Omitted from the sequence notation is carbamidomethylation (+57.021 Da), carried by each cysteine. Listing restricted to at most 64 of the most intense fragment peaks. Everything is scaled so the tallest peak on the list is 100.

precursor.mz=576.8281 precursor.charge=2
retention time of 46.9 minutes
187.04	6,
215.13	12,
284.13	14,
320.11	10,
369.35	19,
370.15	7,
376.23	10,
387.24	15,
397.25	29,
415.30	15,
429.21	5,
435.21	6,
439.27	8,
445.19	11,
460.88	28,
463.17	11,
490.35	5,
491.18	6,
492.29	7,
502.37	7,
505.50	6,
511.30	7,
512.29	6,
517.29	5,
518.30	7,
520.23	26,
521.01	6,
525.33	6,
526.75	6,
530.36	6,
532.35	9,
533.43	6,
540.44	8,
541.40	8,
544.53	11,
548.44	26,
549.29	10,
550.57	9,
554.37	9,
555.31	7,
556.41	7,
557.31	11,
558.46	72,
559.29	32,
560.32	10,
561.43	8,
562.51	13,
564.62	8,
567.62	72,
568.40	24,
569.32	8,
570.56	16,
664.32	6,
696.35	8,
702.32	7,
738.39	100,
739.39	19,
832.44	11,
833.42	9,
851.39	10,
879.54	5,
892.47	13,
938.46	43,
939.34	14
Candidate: ITSLPAMHLGL
Assignment confidence: confident
PTMs: none
Molecular formula: C52H89N13O14S
Calculated mass: 1151.6373 Da
Precursor error: +3.8 ppm
Intensity explained: 42%
Precursor neutral mass: 1151.642 Da
Residues the ladder does not order: S3-L4, A6-M7, H8-L11
Peak annotations:
187.04	6 a2,
215.13	12 b2,
284.13	14 b3-H2O,
320.11	10 none,
369.35	19 none,
370.15	7 none,
376.23	10 none,
387.24	15 a4,
397.25	29 b4-H2O,
415.30	15 b4,
429.21	5 none,
435.21	6 none,
439.27	8 y4,
445.19	11 none,
460.88	28 none,
463.17	11 none,
490.35	5 none,
491.18	6 none,
492.29	7 none,
502.37	7 none,
505.50	6 none,
511.30	7 none,
512.29	6 b5,
517.29	5 none,
518.30	7 none,
520.23	26 y10²⁺,
521.01	6 none,
525.33	6 none,
526.75	6 none,
530.36	6 none,
532.35	9 none,
533.43	6 none,
540.44	8 none,
541.40	8 none,
544.53	11 none,
548.44	26 none,
549.29	10 none,
550.57	9 none,
554.37	9 none,
555.31	7 none,
556.41	7 none,
557.31	11 none,
558.46	72 none,
559.29	32 none,
560.32	10 none,
561.43	8 none,
562.51	13 none,
564.62	8 none,
567.62	72 prec-H2O²⁺,
568.40	24 none,
569.32	8 none,
570.56	16 none,
664.32	6 none,
696.35	8 b7-H2O,
702.32	7 none,
738.39	100 y7,
739.39	19 y7 13C,
832.44	11 none,
833.42	9 none,
851.39	10 b8 or y8,
879.54	5 none,
892.47	13 none,
938.46	43 y9,
939.34	14 y9 13C

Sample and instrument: The sample: run type: standard; material: synthetic tryptic peptide pool. Data were collected with CID fragmentation on Orbitrap Fusion ETD. Fragment masses are of low resolution, good to about 0.5 m/z. No biological sample was used; the peptides were synthesised.